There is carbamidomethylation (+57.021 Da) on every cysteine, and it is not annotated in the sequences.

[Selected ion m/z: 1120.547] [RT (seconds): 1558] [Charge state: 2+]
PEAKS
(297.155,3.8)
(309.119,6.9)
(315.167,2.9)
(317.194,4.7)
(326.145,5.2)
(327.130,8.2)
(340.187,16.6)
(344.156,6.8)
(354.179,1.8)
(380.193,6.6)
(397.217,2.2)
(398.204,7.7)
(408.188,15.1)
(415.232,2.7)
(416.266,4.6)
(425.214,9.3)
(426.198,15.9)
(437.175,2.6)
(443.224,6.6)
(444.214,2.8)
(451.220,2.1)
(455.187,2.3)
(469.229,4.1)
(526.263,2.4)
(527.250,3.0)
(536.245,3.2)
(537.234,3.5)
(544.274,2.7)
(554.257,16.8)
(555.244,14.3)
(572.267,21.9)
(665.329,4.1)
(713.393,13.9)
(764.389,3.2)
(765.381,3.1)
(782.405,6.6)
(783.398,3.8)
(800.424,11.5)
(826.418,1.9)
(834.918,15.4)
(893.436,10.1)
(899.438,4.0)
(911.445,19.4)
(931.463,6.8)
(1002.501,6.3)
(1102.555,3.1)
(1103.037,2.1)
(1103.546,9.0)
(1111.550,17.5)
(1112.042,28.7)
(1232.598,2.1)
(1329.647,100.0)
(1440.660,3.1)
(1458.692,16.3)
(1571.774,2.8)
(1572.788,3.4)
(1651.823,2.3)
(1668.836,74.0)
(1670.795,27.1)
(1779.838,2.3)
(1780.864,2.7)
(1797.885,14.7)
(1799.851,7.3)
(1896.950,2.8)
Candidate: QGGTVEPLEPETAMSPAEVAAR (firm)
Molecular formula: C94H154N26O35S | Calculated mass: 2239.0791 Da | Share of listed intensity explained: 83% | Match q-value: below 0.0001 | From protein: Peptidase family M22, nonpeptidase-like protein (MXAN_2559, Q1D995) | Residues whose order the peaks leave open: Q1-T4, P16-E18, A20-R22
Fragment ions:
317.194 y3+
416.266 y4+
713.393 y7+
800.424 y8+
931.463 y9+
1002.501 y10+
1103.546 y11+
1232.598 y12+
1329.647 y13+
665.329 y13++
1458.692 y14+
1571.774 y15+
1668.836 y16+
834.918 y16++
1797.885 y17+
899.438 y17++
1896.950 y18+
344.156 b4+
443.224 b5+
572.267 b6+
782.405 b8+
911.445 b9+
1440.660 b14+
783.398 y8-NH3+
1651.823 y16-NH3+
1779.838 y17-H2O+
1780.864 y17-NH3+
326.145 b4-H2O+
327.130 b4-NH3+
425.214 b5-H2O+
426.198 b5-NH3+
554.257 b6-H2O+
555.244 b6-NH3+
764.389 b8-H2O+
765.381 b8-NH3+
893.436 b9-H2O+
415.232 a5+
544.274 a6+
1111.550 precursor-H2O++
1112.042 precursor-NH3++
315.167 internal-GGTV
340.187 internal-EPL
469.229 internal-EPLE
1572.788 y15+ 13C

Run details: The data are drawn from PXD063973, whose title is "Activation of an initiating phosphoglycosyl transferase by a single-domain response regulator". In terms of species, the sample is from Myxococcus xanthus DK 1622. Recorded for this sample: strain: DK1622 background; material: cells. Digestion enzyme: trypsin. The measurements used Orbitrap Exploris 480 as the mass spectrometer and HCD for fragmentation.